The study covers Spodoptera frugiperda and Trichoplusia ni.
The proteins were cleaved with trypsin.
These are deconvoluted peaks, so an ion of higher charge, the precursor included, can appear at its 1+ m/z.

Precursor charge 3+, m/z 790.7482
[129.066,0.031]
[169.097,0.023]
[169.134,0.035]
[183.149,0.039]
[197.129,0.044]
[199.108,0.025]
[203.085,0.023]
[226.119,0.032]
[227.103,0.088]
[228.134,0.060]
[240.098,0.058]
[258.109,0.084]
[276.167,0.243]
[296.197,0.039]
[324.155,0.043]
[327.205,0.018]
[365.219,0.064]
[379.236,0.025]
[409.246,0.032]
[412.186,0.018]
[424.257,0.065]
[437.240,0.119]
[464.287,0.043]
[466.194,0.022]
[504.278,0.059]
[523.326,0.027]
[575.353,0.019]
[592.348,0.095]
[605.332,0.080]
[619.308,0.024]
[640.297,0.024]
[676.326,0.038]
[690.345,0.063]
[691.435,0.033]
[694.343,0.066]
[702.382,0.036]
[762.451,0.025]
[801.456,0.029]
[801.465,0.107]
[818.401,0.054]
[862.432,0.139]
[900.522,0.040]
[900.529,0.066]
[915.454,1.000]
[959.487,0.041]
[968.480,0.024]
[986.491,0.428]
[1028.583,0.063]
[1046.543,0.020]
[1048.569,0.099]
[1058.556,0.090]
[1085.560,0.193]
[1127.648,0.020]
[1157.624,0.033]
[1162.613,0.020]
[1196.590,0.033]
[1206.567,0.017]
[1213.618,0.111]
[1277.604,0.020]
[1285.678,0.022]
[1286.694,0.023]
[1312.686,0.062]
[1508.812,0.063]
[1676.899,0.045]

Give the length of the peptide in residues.
A total of 22 residues.

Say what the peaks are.
276.167 y2, 504.278 y4, 619.308 y5, 690.345 y6, 818.401 y7, 915.454 y8, 986.491 y9, 1085.560 y10, 1213.618 y11, 1312.686 y12, 1508.812 y14, 1676.899 y16, 258.109 b2, 694.343 b6, 862.432 b8, 959.487 b9, 1058.556 b10, 1157.624 b11, 1285.678 b12, 968.480 y9-H2O, 1196.590 y11-NH3, 240.098 b2-H2O, 466.194 b4-H2O, 676.326 b6-H2O, 169.097 int PA, 169.134 int PV-CO, 197.129 int PV, 199.108 int PE-CO, 226.119 int QP, 227.103 int PE, 228.134 int VQ, 296.197 int PVV, 324.155 int PEP, 327.205 int VVQ, 365.219 int PAPV, 379.236 int PIPA, 412.186 int PQAD, 424.257 int PVVQ, 437.240 int PEPI, 464.287 int PAPVV, 523.326 int PVVQV, 575.353 int PIPAPV, 592.348 int PAPVVQ, 605.332 int PEPIPA, 640.297 int PQADID

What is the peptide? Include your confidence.
EQPEPIPAPVVQVAPQADIDTR, near certain, 99%